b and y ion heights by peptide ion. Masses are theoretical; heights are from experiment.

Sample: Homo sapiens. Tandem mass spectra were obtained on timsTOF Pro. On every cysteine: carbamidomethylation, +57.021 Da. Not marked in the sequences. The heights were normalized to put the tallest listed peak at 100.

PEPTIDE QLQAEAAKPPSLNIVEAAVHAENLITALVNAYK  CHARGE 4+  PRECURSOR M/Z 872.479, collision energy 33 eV
370.208 100 b(3)
570.288 66 b(5)
594.325 69 y(5)
641.325 68 b(6)
707.409 54 y(6)
712.362 34 b(7)
845.462 91 b(16)++
879.493 47 y(8)
964.018 57 y(18)++
992.578 44 y(9)
1127.115 29 y(21)++
1219.704 27 y(11)

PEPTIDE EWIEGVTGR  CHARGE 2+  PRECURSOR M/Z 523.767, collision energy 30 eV
316.129 34 b(2)
333.188 75 y(3)
432.257 23 y(4)
489.278 44 y(5)
615.277 10 b(5)
618.321 100 y(6)
731.405 76 y(7)

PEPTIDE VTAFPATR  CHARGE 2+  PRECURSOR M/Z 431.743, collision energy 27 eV
444.257 82 y(4)
591.325 82 y(5)
662.362 68 y(6)
688.366 53 b(7)
763.410 100 y(7)

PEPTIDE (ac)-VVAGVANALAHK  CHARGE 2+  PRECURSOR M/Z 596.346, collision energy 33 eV
241.155 18 b(2)
284.172 35 y(2)
355.209 34 y(3)
369.213 29 b(4)
468.282 22 b(5)
468.293 25 y(4)
539.330 19 y(5)
653.362 3 b(7)
653.373 19 y(6)
724.399 24 b(8)
724.410 20 y(7)
823.478 25 y(8)
837.483 20 b(9)
880.500 42 y(9)
951.537 100 y(10)
1050.605 15 y(11)

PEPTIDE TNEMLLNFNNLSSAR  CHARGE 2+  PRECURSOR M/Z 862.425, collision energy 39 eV
333.188 100 y(3)
345.140 78 b(3)
589.265 62 b(5)
647.347 51 y(6)
702.349 63 b(6)
816.392 85 b(7)
908.458 73 y(8)
1022.501 68 y(9)
1248.670 96 y(11)

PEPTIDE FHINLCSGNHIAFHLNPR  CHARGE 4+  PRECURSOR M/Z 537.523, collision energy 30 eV
272.172 43 y(2)
285.135 47 b(2)
386.215 64 y(3)
393.192 45 b(6)++
398.219 50 b(3)
484.277 40 y(8)++
499.299 100 y(4)
512.262 42 b(4)
552.807 63 y(9)++
590.769 40 b(10)++
625.346 26 b(5)
636.358 20 y(5)
647.311 58 b(11)++
681.855 48 y(12)++
682.830 73 b(12)++
761.870 31 y(13)++
783.426 84 y(6)
818.412 41 y(14)++
854.463 63 y(7)
875.434 62 y(15)++
931.976 45 y(16)++
967.547 42 y(8)
1043.473 40 b(9)
1104.606 41 y(9)
1364.653 31 b(12)

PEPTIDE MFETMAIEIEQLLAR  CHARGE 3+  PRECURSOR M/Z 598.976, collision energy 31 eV
408.159 100 b(3)
472.324 35 y(4)
600.383 34 y(5)
640.247 28 b(5)
711.284 36 b(6)
729.425 99 y(6)
824.368 70 b(7)
842.509 35 y(7)
953.411 37 b(8)
971.552 60 y(8)
1084.636 50 y(9)

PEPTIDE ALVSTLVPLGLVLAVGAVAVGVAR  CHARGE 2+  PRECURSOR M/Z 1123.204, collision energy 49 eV
472.277 67 b(5)
572.352 45 y(6)
585.361 46 b(6)
671.420 48 y(7)
684.429 84 b(7)
799.478 58 y(9)
898.547 100 y(10)
969.584 35 y(11)
1082.668 30 y(12)
1181.736 37 y(13)
1561.979 31 y(17)

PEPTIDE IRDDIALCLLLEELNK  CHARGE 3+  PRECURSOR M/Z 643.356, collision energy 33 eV
500.246 40 b(4)
503.282 49 y(4)
566.308 57 y(9)++
613.330 85 b(5)
632.325 30 y(5)
684.367 63 b(6)
713.392 74 b(12)++
745.409 69 y(6)
797.452 100 b(7)
858.493 11 y(7)
957.482 85 b(8)
971.577 37 y(8)
1070.566 34 b(9)
1131.608 26 y(9)

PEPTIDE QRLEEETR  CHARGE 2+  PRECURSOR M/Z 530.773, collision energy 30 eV
276.167 100 y(2)
405.209 55 y(3)
534.252 43 y(4)
656.336 68 b(5)
663.294 69 y(5)
776.378 63 y(6)
785.379 44 b(6)

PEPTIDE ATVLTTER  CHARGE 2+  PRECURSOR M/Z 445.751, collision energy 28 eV
304.162 8 y(2)
385.245 6 b(4)
405.209 14 y(3)
506.257 32 y(4)
619.341 100 y(5)
718.409 62 y(6)
819.457 5 y(7)

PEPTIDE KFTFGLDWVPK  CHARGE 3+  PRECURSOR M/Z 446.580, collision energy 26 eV
276.171 49 b(2)
343.234 36 y(3)
377.218 48 b(3)
524.287 42 b(4)
529.313 81 y(4)
581.308 80 b(5)
644.340 86 y(5)
694.392 38 b(6)
757.424 61 y(6)
809.419 100 b(7)
995.499 53 b(8)